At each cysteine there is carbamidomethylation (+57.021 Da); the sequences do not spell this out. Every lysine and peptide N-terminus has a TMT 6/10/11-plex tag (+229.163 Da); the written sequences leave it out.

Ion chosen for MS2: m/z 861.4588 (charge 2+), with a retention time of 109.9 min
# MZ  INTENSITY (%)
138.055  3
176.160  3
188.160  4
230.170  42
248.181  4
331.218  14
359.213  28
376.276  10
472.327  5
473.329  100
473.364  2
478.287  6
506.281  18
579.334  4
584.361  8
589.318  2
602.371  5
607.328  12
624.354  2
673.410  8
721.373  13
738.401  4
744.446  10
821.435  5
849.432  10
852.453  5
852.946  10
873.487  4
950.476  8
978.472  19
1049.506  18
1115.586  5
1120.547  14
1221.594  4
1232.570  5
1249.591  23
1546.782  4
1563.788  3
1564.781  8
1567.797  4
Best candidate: EFTNQEAAEPK
Confidence: confident
Modifications: only the fixed ones; Formula: C70[13C]8H122N16[15N]2O25; Explained intensity: 90%; Cleavages seen: 10 of 10; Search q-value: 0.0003; Order taken from the database: none
Marked peaks:
376.276: y1
473.329: y2
602.371: y3
673.410: y4
744.446: y5
873.487: y6
1115.586: y8
359.213: b1
506.281: b2
607.328: b3
721.373: b4
849.432: b5
978.472: b6
1049.506: b7
1120.547: b8
1249.591: b9
584.361: y3-H2O
589.318: b3-H2O
1232.570: b9-NH3
331.218: a1
478.287: a2
579.334: a3
821.435: a5
950.476: a6
1221.594: a9
852.453: parent-H2O^2+
852.946: parent-NH3^2+
230.170: intact tag

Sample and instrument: Source organism: Homo sapiens. The sample: material: lung tissue; clinical group: never-smoker lung adenocarcinoma without EGFR or ALK alteration; extract: tryptic peptides, high-pH reversed-phase fraction, global proteome; fraction: 20. Cleaved with trypsin. Which instrument and fragmentation? Q Exactive and HCD.